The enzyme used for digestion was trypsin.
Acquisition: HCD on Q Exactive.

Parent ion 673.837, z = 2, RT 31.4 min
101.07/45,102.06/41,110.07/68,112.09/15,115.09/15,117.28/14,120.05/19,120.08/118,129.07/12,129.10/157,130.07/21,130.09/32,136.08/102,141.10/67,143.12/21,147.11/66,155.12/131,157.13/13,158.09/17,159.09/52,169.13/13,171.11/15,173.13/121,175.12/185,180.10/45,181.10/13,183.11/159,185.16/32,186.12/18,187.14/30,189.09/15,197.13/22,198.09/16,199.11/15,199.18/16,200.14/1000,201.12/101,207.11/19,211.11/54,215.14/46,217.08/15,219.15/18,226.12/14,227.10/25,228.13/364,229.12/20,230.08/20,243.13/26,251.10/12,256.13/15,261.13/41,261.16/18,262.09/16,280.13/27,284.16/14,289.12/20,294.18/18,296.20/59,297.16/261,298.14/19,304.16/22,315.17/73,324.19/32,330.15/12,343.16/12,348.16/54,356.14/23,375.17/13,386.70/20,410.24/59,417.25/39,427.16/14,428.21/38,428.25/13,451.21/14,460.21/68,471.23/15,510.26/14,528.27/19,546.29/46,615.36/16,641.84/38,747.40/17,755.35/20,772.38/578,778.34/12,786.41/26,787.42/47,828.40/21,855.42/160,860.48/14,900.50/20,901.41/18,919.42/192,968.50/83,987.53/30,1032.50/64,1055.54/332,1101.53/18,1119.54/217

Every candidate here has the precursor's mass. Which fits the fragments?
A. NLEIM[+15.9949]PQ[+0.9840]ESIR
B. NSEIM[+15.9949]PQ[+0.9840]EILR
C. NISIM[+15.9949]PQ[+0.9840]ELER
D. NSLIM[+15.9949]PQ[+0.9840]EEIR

C
Match counts for b and y ions: 3 for A, 1 for B, 13 for C and 10 for D.

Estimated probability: 98%
Annotated peaks: 102.06: imm(E), 112.09: imm(R-NH3), 158.09: y1-NH3, 173.13: internal IS-CO, 175.12: y1, 183.11: internal IS-H2O, 199.11: internal PQ[+0.9840]-CO, 200.14: a2, 201.12: internal IS, 211.11: b2-NH3, 215.14: internal EL-CO, 227.10: internal PQ[+0.9840], 228.13: b2, 243.13: internal EL, 261.13: internal IM[+15.9949], 297.16: b3-H2O, 298.14: b3-NH3, 304.16: y2, 315.17: b3, 330.15: internal SIM[+15.9949]-H2O, 348.16: internal SIM[+15.9949], 356.14: internal PQ[+0.9840]E, 386.70: y6^2, 410.24: b4-H2O, 417.25: y3, 428.21: y7-CH4SO^2, 428.25: b4, 451.21: y7-H2O^2, 460.21: y7^2, 528.27: y4-H2O, 546.29: y4, 641.84: precursor-CH4SO^2, 755.35: y6-NH3, 772.38: y6, 855.42: y7-CH4SO, 901.41: y7-H2O, 919.42: y7, 968.50: y8-CH4SO, 1032.50: y8, 1055.54: y9-CH4SO, 1101.53: y9-H2O, 1119.54: y9